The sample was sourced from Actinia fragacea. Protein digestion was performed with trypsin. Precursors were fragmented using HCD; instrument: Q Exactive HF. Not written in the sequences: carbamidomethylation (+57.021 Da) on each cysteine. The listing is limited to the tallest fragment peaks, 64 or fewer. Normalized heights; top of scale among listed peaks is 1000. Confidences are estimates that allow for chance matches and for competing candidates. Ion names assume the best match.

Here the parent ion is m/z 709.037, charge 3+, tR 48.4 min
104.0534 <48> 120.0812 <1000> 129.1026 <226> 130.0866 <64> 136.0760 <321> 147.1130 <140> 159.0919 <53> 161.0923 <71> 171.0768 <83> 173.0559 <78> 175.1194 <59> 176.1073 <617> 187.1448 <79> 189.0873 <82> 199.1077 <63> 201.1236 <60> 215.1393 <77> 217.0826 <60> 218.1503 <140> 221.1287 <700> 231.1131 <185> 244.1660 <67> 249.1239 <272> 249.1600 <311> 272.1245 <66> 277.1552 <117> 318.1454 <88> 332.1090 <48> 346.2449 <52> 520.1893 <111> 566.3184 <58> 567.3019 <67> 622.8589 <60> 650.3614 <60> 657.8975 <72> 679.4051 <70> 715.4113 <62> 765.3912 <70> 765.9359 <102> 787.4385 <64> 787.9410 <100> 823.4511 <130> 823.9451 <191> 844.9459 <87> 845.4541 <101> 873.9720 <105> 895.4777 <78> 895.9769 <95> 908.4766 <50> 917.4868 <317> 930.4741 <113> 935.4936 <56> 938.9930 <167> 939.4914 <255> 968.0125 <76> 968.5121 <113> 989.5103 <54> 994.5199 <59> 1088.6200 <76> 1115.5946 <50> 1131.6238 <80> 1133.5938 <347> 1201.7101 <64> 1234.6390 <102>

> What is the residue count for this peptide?
19 residues long.

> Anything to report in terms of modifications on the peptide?
No, none.

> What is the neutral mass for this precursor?
The value is 2124.089 Da, the product of (m/z − 1.00728) and 3.

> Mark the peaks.
129.1026 = y(1)-H2O, 130.0866 = y(1)-NH3, 136.0760 = imm Y, 147.1130 = y(1), 244.1660 = y(2), 249.1600 = a(2), 277.1552 = b(2), 567.3019 = y(10)^2, 650.3614 = y(5), 765.3912 = y(6), 823.9451 = y(15)^2, 917.4868 = y(8)-H2O, 935.4936 = y(8), 1115.5946 = y(10)-H2O, 1133.5938 = y(10), 1234.6390 = y(11)

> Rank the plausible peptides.
IYSDPTTLTPTGIDSYRPK
Match confidence: 99%

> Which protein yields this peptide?
Transcobalamin-2-like (LOC116294064, A0A6P8HM71, Actinia tenebrosa), residues 392 to 410.

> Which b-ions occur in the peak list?
b2.

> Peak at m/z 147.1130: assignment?
The m/z 147.1130 peak is y(1), meaning the last residue (K), charge 1+.